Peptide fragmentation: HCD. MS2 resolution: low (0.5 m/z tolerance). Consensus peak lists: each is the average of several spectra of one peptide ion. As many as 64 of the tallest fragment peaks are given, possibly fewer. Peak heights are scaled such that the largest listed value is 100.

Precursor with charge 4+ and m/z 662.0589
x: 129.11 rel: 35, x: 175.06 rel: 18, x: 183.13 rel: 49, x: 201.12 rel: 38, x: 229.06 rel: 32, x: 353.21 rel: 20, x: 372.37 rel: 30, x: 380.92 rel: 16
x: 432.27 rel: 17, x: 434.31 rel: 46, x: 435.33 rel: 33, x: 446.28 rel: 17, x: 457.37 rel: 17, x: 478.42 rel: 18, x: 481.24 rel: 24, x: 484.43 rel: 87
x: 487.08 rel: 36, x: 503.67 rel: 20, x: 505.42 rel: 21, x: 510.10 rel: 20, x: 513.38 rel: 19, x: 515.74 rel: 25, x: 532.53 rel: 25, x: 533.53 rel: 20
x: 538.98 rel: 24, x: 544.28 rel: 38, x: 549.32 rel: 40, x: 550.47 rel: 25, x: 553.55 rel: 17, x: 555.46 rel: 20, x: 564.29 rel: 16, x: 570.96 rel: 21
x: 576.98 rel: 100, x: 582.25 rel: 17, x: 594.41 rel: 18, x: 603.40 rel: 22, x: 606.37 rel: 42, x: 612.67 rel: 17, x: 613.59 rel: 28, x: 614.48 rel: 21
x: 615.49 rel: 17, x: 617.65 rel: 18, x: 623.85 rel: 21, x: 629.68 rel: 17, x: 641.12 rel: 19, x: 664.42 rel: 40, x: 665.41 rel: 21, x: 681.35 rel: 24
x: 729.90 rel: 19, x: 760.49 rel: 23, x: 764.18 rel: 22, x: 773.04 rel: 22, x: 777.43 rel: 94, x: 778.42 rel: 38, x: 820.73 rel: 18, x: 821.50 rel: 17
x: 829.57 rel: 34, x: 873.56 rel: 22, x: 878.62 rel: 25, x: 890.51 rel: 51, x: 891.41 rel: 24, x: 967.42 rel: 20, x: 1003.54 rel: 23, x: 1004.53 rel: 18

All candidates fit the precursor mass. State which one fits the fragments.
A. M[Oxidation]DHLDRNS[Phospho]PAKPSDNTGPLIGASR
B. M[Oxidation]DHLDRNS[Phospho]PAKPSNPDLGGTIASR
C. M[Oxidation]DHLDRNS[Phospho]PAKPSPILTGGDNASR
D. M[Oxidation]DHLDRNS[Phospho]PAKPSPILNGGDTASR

Select D (M[Oxidation]DHLDRNS[Phospho]PAKPSPILNGGDTASR). b and y ion matches: 12 for A, 14 for B, 17 for C and 20 for D.

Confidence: 0.90
Runners-up: M[Oxidation]DHLDRNSPAKPS[Phospho]PILNGGDTASR, 0.05
Assignments (first sequence): 777.43: y_8, 484.43: b_8-H3PO4++, 890.51: y_9, 434.31: y_4, 606.37: y_6, 549.32: y_5, 778.42: y_8 13C, 487.08: b_12+++, 829.57: b_15-H3PO4++, 878.62: b_15++, 891.41: y_9 13C, 1003.54: y_10, 773.04: b_14-H3PO4++, 967.42: b_8-H3PO4, 513.38: b_4, 729.90: b_12++, 1004.53: y_10 13C, 594.41: y_12++, 175.06: y_1